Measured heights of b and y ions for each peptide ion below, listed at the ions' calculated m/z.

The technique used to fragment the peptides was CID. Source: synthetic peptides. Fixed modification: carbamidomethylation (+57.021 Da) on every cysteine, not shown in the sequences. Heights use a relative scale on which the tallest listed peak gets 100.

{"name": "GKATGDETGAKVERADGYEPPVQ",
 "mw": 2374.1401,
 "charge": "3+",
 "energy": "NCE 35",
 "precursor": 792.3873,
 "mzs": [440.250, 530.257, 569.293, 700.860, 732.356, 744.378, 760.347, 904.405, 923.453, 968.456, 1009.477, 1016.982, 1060.000, 1095.519, 1115.043, 1115.569],
 "intensities": [6, 3, 30, 9, 1, 25, 3, 100, 4, 24, 2, 3, 5, 13, 17, 20],
 "ion": ["y4", "b6", "y5", "b14++", "y6", "y13++", "b8", "y8", "y17++", "b19++", "y19++", "b20++", "y20++", "y21++", "b22++", "b12"]}

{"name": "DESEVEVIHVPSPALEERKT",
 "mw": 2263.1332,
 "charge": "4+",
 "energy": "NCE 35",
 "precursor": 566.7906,
 "mzs": [245.077, 332.109, 461.151, 472.264, 533.304, 569.275, 613.841, 662.347, 674.029, 682.370, 738.912, 852.968],
 "intensities": [20, 3, 2, 8, 3, 3, 3, 5, 100, 3, 3, 2],
 "ion": ["b2", "b3", "b4", "y8++", "y4", "b10++", "y11++", "y5", "y18+++", "y12++", "y13++", "y15++"]}

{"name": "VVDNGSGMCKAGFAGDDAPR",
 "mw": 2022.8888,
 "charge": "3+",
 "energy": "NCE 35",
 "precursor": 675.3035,
 "mzs": [199.144, 272.172, 314.171, 343.209, 351.164, 424.698, 428.214, 458.236, 485.235, 524.731, 552.775, 560.250, 572.267, 573.263, 588.760, 629.289, 630.284, 632.791, 662.295, 697.813, 701.321, 726.324, 760.329, 770.338, 783.837, 798.848, 841.351, 848.390, 855.870, 876.869, 905.411, 913.383, 920.360, 962.917, 976.448, 1048.455, 1119.492, 1176.514],
 "intensities": [3, 3, 3, 8, 1, 4, 3, 10, 3, 3, 7, 6, 3, 10, 7, 1, 59, 11, 3, 25, 37, 21, 3, 14, 7, 14, 7, 11, 37, 3, 34, 100, 3, 11, 4, 1, 3, 3],
 "ion": ["b2", "y2", "b3", "y3", "y7++", "y8++", "b4", "y4", "b5", "b10++", "y11++", "b11++", "b6", "y5", "b12++", "b7", "y6", "y12++", "b13++", "b14++", "y7", "b15++", "b8", "y15++", "b16++", "y16++", "b17++", "y8", "y17++", "b18++", "y9", "y18++", "b9", "y19++", "y10", "b10", "b11", "b12"]}

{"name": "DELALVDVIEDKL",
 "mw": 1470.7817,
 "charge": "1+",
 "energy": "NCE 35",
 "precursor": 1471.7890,
 "mzs": [429.198, 504.266, 542.282, 617.350, 641.350, 716.419, 756.377, 831.446, 855.446, 930.514, 968.530, 1043.598, 1097.573, 1114.635, 1212.599, 1227.719, 1340.694, 1356.762],
 "intensities": [15, 9, 48, 43, 66, 62, 88, 62, 100, 17, 45, 18, 26, 17, 11, 12, 6, 11],
 "ion": ["b4", "y4", "b5", "y5", "b6", "y6", "b7", "y7", "b8", "y8", "b9", "y9", "b10", "y10", "b11", "y11", "b12", "y12"]}

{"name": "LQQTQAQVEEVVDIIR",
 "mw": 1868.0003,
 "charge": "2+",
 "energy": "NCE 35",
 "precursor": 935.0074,
 "mzs": [288.203, 370.208, 401.287, 471.256, 486.772, 516.314, 536.306, 599.315, 600.335, 615.382, 635.854, 670.352, 699.883, 714.451, 750.407, 798.410, 814.436, 843.493, 878.465, 897.479, 972.536, 1026.521, 1071.604, 1155.564, 1199.663, 1254.632, 1270.700, 1353.701, 1398.759, 1468.728, 1499.806, 1581.812, 1627.865, 1694.896],
 "intensities": [14, 8, 19, 10, 2, 56, 1, 17, 3, 50, 4, 14, 2, 34, 2, 13, 40, 39, 8, 39, 91, 13, 65, 13, 63, 26, 100, 30, 25, 12, 35, 21, 12, 14],
 "ion": ["y2", "b3", "y3", "b4", "y8++", "y4", "y9++", "b5", "y10++", "y5", "y11++", "b6", "y12++", "y6", "y13++", "b7", "y14++", "y7", "y15++", "b8", "y8", "b9", "y9", "b10", "y10", "b11", "y11", "b12", "y12", "b13", "y13", "b14", "y14", "b15"]}

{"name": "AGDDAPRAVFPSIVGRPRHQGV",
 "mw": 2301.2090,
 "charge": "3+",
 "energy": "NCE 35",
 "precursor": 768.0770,
 "mzs": [440.225, 592.788, 596.326, 649.330, 651.873, 683.311, 693.379, 725.407, 754.348, 774.942, 805.426, 810.460, 853.416, 853.952, 932.003, 1000.485, 1184.569, 1297.654],
 "intensities": [3, 1, 1, 100, 3, 2, 7, 9, 2, 1, 6, 8, 2, 2, 5, 5, 1, 1],
 "ion": ["y4", "b12++", "y5", "b13++", "y12++", "b7", "y6", "y13++", "b8", "y14++", "b16++", "y15++", "b9", "b17++", "b18++", "b10", "b12", "b13"]}

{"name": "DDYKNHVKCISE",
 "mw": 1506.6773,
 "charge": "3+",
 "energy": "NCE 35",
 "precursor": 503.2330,
 "mzs": [148.060, 231.061, 235.092, 368.189, 387.164, 436.718, 493.740, 522.219, 557.787, 580.761, 636.262, 637.303, 639.319, 680.819, 696.832, 735.371, 773.321, 872.390],
 "intensities": [6, 4, 8, 2, 8, 10, 7, 5, 4, 3, 22, 21, 24, 100, 2, 5, 8, 4],
 "ion": ["y1", "b2", "y2", "y6++", "b6++", "y7++", "y8++", "b4", "y9++", "b9++", "b5", "b10++", "y10++", "b11++", "y11++", "y6", "b6", "b7"]}

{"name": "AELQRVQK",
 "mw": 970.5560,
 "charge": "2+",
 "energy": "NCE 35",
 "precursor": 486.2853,
 "mzs": [147.113, 201.087, 275.171, 299.669, 374.240, 386.245, 413.233, 442.230, 450.767, 530.341, 598.331, 658.399, 697.399, 771.484, 825.458],
 "intensities": [4, 32, 10, 1, 6, 100, 10, 15, 19, 13, 10, 22, 21, 22, 46],
 "ion": ["y1", "b2", "y2", "b5++", "y3", "y6++", "b7++", "b4", "y7++", "y4", "b5", "y5", "b6", "y6", "b7"]}